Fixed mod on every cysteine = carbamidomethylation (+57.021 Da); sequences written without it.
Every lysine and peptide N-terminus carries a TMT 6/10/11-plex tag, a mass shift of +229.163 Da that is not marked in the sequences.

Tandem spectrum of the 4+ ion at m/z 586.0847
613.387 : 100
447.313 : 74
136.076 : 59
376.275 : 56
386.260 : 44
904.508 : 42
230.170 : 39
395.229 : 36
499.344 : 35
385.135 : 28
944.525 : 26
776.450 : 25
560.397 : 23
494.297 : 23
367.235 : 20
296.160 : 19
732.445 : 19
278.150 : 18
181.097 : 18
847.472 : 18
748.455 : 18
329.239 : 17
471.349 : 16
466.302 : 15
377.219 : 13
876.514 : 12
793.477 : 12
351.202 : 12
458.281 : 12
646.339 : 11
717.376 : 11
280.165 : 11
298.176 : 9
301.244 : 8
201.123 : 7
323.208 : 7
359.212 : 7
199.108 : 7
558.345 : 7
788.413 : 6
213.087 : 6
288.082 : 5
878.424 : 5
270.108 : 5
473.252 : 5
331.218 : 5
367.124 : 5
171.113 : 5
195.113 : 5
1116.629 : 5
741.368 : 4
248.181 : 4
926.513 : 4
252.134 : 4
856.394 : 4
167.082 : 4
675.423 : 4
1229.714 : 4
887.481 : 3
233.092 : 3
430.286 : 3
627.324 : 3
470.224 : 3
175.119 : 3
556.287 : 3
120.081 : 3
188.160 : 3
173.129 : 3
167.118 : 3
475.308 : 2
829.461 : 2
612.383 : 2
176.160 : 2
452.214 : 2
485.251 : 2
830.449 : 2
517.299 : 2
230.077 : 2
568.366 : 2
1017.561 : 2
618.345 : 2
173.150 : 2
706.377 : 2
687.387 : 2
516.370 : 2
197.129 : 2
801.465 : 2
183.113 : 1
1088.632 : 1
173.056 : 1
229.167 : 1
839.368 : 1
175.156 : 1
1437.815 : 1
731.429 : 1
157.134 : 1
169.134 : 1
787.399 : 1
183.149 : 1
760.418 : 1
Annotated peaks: b4 at 613.387 | y2 at 447.313 | Y immonium at 136.076 | y1 at 376.275 | b2 at 386.260 | b6 at 904.508 | intact tag at 230.170 | int. PPTV at 395.229 | b3 at 499.344 | int. PN[Deamidated]GD at 385.135 | y7 at 944.525 | b5 at 776.450 | y3 at 560.397 | int. PPTVV at 494.297 | int. PPT at 296.160 | y5 at 732.445 | int. PPT-H2O at 278.150 | int. PT-H2O at 181.097 | y6 at 847.472 | a5 at 748.455 | b1 at 329.239 | a3 at 471.349 | a6 at 876.514 | int. PTV-H2O at 280.165 | int. PTV at 298.176 | a1 at 301.244 | int. TV at 201.123 | int. PT at 199.108 | int. PN[Deamidated] at 213.087 | int. N[Deamidated]GD at 288.082 | int. PN[Deamidated]G at 270.108 | int. GI at 171.113 | int. PP at 195.113 | y7-H2O at 926.513 | y4 at 675.423 | b6-NH3 at 887.481 | y2-NH3 at 430.286 | int. TV-CO at 173.129 | int. PP-CO at 167.118 | y6-H2O at 829.461 | y6-NH3 at 830.449 | int. VP at 197.129 | int. TV-H2O at 183.113 | int. N[Deamidated]G at 173.056 | y12 at 1437.815 | int. VP-CO at 169.134
Peptide: VGINYQPPTVVPN[Deamidated]GDLAK
Chance of being right: 99%
Next best: none
Modified residues: deamidation on N13
Chemical formula: C101[13C]8H175N23[15N]2O31
Calculated mass: 2340.3095 Da
Explained intensity: 78%
Bonds covered: 13 of 17
Observed mass: 2340.310 Da
Residues the ladder does not order: P7-V11

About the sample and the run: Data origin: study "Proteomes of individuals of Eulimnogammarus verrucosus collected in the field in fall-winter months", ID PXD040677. Sample details: organism: Eulimnogammarus verrucosus; material: whole body; setting: lake littoral, field collected. The digest was prepared with trypsin. Instrument | Q Exactive HF. Fragment peaks have been charge-reduced to 1+ wherever their charge could be determined.